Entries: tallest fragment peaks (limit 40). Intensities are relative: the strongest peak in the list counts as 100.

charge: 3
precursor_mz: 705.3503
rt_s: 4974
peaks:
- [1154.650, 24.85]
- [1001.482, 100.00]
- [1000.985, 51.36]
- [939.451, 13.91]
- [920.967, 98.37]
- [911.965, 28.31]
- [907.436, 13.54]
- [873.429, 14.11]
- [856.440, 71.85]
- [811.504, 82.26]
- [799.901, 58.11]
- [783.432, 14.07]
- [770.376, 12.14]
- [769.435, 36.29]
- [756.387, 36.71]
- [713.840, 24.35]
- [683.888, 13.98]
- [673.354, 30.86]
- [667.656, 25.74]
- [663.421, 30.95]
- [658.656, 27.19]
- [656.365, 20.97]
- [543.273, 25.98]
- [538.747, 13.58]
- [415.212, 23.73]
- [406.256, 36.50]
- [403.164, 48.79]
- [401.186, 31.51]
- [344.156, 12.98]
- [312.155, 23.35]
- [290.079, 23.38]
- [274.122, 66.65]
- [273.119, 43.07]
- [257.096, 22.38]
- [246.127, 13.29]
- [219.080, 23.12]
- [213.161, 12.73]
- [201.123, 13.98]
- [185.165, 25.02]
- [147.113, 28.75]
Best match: IC[Carbamidomethyl]ELSFETEHVLLQHMK [99%]
Mods: carbamidomethylation on C2 | Molecular formula: C93H148N24O28S2 | Bond coverage: 9 of 16 | Protein: Zinc finger protein 280D (ZNF280D, Q6N043) | Location: 392-408 | Protein's organism: Homo sapiens
Assigned peaks: 1001.482 is y16 2+ isotope, 920.967 is y15 2+, 856.440 is y14 2+, 274.122 is b2, 799.901 is y13 2+, 1000.985 is y16 2+, 403.164 is b3, 756.387 is y12 2+, 769.435 is y6, 147.113 is y1, 911.965 is y15-H2O 2+, 543.273 is y4, 667.656 is y16 3+, 185.165 is VL-CO internal, 415.212 is y3, 290.079 is C[Carbamidomethyl]E internal, 201.123 is LS internal, 246.127 is a2, 213.161 is VL internal

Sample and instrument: Material from Homo sapiens was analysed. Sample conditions: strain: U2OS; treatment: untreated; time: 0 h; extract: His10-SUMO-2 conjugate purification (denaturing). Enzymatic digestion was performed using trypsin. Ions fragmented via HCD.